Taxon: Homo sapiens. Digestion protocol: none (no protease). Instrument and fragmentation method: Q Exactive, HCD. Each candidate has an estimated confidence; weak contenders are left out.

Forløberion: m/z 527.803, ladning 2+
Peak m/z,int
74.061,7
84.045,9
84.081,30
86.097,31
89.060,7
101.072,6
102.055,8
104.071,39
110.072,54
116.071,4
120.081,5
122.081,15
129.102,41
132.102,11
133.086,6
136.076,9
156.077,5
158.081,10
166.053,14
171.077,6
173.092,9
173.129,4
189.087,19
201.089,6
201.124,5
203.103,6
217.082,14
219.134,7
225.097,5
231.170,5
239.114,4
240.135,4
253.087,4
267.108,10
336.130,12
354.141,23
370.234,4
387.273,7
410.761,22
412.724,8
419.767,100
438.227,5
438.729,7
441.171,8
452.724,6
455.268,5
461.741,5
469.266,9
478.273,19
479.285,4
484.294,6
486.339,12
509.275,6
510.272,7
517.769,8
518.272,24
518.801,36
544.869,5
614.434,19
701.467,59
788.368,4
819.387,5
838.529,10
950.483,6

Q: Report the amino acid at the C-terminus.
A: Valine (V)

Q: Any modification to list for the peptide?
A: No modifications to list.

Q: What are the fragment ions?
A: 84.045 -> imm. E-H2O | 84.081 -> imm. K-NH3 | 86.097 -> imm. L/I | 102.055 -> imm. E | 110.072 -> imm. H | 189.087 -> a2 | 217.082 -> b2 | 225.097 -> HS internal | 231.170 -> y2 | 239.114 -> EH-CO internal | 267.108 -> EH internal | 336.130 -> b3-H2O | 354.141 -> b3 | 387.273 -> y3 | 410.761 -> y7-H2O^2+ | 412.724 -> b7^2+ | 419.767 -> y7^2+ | 441.171 -> b4 | 469.266 -> b8^2+ | 484.294 -> y8^2+ | 486.339 -> y4 | 518.801 -> prec-H2O^2+ | 614.434 -> y5 | 701.467 -> y6 | 838.529 -> y7

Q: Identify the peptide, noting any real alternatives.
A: SEHSKVRLV
Assignment confidence: 0.99

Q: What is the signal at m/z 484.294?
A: The identity of the m/z 484.294 peak is y8^2+: the last 8 residues (EHSKVRLV), charge 2+.

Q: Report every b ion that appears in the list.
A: b2, b3, b4, b7 and b8.

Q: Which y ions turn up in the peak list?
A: y2, y3, y4, y5, y6, y7 and y8.